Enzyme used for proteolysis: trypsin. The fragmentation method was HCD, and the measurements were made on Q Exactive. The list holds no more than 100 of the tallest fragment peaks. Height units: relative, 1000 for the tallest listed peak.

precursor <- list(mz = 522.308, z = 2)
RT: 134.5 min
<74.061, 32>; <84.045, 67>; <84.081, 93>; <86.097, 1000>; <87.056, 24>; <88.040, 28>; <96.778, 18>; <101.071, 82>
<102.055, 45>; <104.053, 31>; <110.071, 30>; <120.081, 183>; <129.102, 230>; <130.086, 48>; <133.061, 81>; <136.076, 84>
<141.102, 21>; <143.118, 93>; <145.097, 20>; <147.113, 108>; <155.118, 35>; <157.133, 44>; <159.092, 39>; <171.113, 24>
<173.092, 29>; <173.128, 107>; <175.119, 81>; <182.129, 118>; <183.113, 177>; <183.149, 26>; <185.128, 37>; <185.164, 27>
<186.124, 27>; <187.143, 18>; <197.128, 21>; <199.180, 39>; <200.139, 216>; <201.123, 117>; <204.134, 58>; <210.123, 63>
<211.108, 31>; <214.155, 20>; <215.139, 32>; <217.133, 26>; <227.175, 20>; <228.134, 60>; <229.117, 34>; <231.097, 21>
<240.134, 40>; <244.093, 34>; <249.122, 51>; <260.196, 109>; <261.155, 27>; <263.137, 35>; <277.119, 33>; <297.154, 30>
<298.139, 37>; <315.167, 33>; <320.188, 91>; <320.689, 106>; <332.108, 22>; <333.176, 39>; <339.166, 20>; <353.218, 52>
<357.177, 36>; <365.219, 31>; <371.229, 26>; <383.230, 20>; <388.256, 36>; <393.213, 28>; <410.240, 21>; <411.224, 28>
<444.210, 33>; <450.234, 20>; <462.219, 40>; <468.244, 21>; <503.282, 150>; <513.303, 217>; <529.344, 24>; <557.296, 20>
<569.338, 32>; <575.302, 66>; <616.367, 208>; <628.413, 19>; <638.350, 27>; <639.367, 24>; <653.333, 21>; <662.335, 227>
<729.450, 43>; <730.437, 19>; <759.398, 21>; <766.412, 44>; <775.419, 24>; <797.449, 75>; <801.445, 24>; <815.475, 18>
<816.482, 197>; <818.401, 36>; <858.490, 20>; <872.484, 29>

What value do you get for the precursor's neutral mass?
1042.601 Da, which is the difference m/z − 1.00728 multiplied by 2.

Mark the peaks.
- 147.113: y1 +K
- 260.196: y2 +L
- 388.256: y3 +Q
- 503.282: y4 +D
- 616.367: y5 +I
- 729.450: y6 +L
- 816.482: y7 +S
- 228.134: b2 +QV
- 315.167: b3 +S
- 129.102: y1-H2O
- 130.086: y1-NH3
- 371.229: y3-NH3
- 210.123: b2-H2O
- 211.108: b2-NH3
- 297.154: b3-H2O
- 298.139: b3-NH3
- 410.240: b4-H2O
- 411.224: b4-NH3
- 638.350: b6-H2O
- 766.412: b7-H2O
- 101.071: a1
- 200.139: a2
- 513.303: precursor-H2O++
- 173.128: internal SL-CO
- 183.113: internal SL-H2O
- 199.180: internal LI-CO
- 201.123: internal SL
- 227.175: internal LI
- 229.117: internal ID
- 244.093: internal DQ
- 357.177: internal IDQ
- 84.045: Q-NH3 immonium
- 84.081: K-NH3 immonium
- 86.097: L/I immonium
- 88.040: D immonium

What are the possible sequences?
1. QVSLIDQLK (confidence 0.99)

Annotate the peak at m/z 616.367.
m/z 616.367, ion y5, the last 5 residues (IDQLK), charge 1+.

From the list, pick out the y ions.
y1, y2, y3, y4, y5, y6 and y7.

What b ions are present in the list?
b2 and b3.